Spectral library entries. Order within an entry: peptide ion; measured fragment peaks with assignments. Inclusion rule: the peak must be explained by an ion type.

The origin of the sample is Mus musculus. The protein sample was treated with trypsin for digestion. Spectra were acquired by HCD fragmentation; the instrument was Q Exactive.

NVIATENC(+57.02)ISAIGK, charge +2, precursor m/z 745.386
(129.102,17) [y1-18] (130.087,4) [y1-17] (147.112,6) [y1] (173.128,6) [internal-IS-28]
(186.123,91) [a2] (201.122,7) [internal-IS] (204.134,29) [y2] (214.118,100) [b2]
(327.202,32) [b3] (388.255,5) [y4] (475.290,16) [y5] (862.433,9) [y8]
(991.489,15) [y9] (1092.523,19) [y10] (1163.566,45) [y11] (1276.640,19) [y12]
Conf.: secure, 99%